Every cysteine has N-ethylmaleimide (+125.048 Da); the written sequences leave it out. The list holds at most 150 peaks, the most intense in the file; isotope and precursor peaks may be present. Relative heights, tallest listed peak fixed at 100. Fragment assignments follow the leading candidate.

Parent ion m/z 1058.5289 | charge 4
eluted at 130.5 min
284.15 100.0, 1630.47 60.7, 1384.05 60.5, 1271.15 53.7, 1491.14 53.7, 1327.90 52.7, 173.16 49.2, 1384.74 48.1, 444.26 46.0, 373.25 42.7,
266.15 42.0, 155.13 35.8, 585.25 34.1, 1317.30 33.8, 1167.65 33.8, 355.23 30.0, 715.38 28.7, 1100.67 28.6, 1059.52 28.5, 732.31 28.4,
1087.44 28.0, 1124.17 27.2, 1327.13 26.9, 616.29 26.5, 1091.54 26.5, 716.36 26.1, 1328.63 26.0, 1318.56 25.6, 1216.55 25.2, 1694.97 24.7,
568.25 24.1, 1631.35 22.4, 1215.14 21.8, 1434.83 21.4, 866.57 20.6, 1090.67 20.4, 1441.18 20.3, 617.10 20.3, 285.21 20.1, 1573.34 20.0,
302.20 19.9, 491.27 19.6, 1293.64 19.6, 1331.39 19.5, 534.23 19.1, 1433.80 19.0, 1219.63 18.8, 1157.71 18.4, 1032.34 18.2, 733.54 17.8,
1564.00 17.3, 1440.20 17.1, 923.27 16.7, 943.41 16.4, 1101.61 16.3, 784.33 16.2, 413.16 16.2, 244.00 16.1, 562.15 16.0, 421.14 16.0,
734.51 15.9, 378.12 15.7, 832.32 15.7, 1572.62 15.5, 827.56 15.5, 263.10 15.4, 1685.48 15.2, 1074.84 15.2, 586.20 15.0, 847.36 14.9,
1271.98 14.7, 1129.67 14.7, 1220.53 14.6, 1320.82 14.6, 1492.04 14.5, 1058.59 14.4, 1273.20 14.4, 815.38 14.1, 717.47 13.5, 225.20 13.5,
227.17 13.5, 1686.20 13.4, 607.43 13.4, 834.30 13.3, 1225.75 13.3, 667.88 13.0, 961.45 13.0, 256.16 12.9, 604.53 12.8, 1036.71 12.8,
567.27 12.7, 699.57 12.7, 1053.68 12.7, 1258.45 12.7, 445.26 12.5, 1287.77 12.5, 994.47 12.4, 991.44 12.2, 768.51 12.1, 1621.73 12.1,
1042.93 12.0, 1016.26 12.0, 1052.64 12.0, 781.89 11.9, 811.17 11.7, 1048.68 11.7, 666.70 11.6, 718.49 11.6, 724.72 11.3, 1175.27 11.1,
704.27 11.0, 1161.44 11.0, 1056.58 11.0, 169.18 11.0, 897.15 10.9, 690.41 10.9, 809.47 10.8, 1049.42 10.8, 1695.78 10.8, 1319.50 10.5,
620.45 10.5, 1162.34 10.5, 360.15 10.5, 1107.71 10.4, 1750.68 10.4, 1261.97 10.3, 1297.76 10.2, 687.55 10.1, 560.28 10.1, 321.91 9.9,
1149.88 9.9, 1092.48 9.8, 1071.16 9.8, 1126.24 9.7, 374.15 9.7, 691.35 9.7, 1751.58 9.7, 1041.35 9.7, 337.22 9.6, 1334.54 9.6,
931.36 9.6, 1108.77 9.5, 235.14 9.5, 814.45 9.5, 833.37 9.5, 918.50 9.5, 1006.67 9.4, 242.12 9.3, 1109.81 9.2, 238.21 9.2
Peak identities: 373.25 = y_3 +PEK; 444.26 = y_4 +A; 616.29 = y_6 +GD; 715.38 = y_7 +V; 814.45 = y_8 +V; 943.41 = y_9 +E; 1090.67 = y_10 +F; 1219.63 = y_11 +E; 1433.80 = y_13 +DV; 1100.67 = y_20^2; 1384.05 = y_25^2; 1440.20 = y_26^2 +L; 1491.14 = y_27^2 +T; 1167.65 = y_31^3; 284.15 = b_2 +[Acetyl]-LQ; 355.23 = b_3 +A; 585.25 = b_5 +DD; 732.31 = b_6 +F; 266.15 = b_2-H2O; 337.22 = b_3-H2O; 567.27 = b_5-H2O; 568.25 = b_5-NH3; 256.16 = a_2; 374.15 = y_3 isotope; 445.26 = y_4 isotope; 586.20 = b_5 isotope; 1220.53 = y_11 isotope
Best candidate: [Acetyl]-LQADDFLQDYTLLINILHSEDLGKDVEFEVVGDAPEK
Conf.: moderate
Measured neutral mass: 4230.086 Da

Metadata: Species in the dataset: Homo sapiens and Mus musculus. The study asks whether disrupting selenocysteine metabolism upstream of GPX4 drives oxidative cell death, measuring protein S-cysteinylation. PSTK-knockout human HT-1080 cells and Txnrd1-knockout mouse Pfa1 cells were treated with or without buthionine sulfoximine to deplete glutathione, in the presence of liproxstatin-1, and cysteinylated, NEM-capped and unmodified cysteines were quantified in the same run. Conditions of this sample: extract: in-gel tryptic digest. Cleaved with trypsin. Spectra were recorded on Orbitrap Fusion Lumos using HCD fragmentation. Low-resolution MS/MS; allow 0.5 m/z on fragment masses.